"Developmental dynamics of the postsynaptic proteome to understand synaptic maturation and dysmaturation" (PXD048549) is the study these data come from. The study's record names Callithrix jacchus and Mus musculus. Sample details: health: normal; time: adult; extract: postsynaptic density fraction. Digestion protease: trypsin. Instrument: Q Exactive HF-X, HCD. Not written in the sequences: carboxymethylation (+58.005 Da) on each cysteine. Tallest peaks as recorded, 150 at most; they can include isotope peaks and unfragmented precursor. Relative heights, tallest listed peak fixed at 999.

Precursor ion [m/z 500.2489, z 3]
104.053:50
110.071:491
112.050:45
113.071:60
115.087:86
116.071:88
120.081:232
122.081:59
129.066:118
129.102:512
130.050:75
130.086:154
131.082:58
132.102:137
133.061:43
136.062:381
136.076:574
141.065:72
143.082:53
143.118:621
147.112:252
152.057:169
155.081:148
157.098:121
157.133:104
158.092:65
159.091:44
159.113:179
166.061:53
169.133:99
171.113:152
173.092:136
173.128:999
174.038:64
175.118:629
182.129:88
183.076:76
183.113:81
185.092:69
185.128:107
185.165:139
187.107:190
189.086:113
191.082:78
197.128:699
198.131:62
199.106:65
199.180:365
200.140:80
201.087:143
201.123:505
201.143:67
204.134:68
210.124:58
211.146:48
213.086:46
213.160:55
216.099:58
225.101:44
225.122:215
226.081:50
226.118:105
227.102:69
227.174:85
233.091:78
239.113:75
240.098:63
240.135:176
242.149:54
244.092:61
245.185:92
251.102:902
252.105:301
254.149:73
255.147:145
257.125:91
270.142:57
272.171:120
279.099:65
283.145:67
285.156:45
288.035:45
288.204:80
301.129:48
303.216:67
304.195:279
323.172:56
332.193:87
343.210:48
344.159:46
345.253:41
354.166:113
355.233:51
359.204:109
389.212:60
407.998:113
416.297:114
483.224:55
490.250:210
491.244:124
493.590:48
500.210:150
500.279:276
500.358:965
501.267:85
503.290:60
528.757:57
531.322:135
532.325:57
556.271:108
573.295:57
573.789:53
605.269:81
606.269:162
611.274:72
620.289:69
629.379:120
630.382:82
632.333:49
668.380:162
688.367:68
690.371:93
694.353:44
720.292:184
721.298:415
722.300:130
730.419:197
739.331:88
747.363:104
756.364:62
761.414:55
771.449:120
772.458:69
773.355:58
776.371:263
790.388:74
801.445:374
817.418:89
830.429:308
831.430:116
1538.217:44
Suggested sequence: (pyro)-QQLEESRNENLR (40%)
What each peak is:
* 175.118 = y1
* 801.445 = y6
* 606.269 = b10++
* 288.204 = y2
* 611.274 = b5
* 158.092 = y1-NH3
* 240.098 = b2
* 323.172 = y5++
* 573.789 = y9++
* 694.353 = y11++